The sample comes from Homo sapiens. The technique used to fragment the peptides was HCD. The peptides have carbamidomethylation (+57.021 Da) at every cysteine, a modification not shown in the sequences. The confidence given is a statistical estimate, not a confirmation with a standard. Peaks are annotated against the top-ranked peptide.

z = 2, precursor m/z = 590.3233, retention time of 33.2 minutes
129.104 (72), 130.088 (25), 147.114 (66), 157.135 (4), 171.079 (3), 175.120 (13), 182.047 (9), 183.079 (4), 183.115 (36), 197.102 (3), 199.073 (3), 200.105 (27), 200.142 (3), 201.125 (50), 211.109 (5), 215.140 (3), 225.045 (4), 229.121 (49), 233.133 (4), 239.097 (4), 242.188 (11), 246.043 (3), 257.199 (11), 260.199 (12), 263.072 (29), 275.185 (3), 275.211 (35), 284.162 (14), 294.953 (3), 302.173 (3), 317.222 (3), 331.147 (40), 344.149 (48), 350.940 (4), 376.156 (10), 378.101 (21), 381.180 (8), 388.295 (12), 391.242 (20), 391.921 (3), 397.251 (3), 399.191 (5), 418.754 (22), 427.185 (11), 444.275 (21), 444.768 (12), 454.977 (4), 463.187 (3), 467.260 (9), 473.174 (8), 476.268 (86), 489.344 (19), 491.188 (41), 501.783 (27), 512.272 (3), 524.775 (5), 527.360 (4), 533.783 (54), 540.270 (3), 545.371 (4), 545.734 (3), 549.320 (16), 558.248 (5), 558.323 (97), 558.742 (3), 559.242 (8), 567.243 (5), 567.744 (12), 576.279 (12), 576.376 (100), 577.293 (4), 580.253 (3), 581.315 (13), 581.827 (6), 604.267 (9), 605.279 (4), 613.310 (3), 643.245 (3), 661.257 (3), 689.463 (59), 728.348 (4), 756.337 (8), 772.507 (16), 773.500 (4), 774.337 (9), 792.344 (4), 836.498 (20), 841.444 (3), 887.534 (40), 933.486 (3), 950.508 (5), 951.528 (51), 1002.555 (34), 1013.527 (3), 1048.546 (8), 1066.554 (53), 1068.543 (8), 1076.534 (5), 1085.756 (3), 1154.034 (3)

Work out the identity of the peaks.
{"y1-H2O": 129.10, "y1-NH3": 130.09, "y1": 147.11, "a2": 201.13, "b2-H2O": 211.11, "int(TL)": 215.14, "b2": 229.12, "int(LK)": 242.19, "y2-H2O": 257.20, "int(DM(ox))": 263.07, "y2": 275.21, "int(IST-H2O)": 284.16, "int(IST)": 302.17, "b3": 344.15, "int(DM(ox)I)": 376.16, "int(DDM(ox))": 378.10, "y3": 388.30, "y7^2+": 418.75, "b4-CH4SO": 427.19, "a4": 463.19, "y8-H2O^2+": 467.26, "b4-H2O": 473.17, "y8^2+": 476.27, "y4": 489.34, "b4": 491.19, "y9-CH4SO^2+": 501.78, "y9-H2O^2+": 524.78, "y9^2+": 533.78, "b5-CH4SO": 540.27, "precursor-CH4SO^2+": 558.32, "a5": 576.28, "y5": 576.38, "precursor-H2O^2+": 581.32, "b5": 604.27, "y6": 689.46, "b7-CH4SO": 728.35, "b7-H2O": 774.34, "b7": 792.34, "y7": 836.50, "b8-CH4SO": 841.44, "y8-CH4SO": 887.53, "y8": 951.53, "y9-CH4SO": 1002.56, "y9-H2O": 1048.55, "y9": 1066.55}

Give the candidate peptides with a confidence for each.
LDDM(ox)ISTLKK (0.99)

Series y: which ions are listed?
y1, y2, y3, y4, y5, y6, y7, y8 and y9.

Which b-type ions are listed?
b2, b3, b4, b5 and b7.

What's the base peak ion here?
The annotation at m/z 576.376 is y5, which stands for the last 5 residues (STLKK), charge 1+.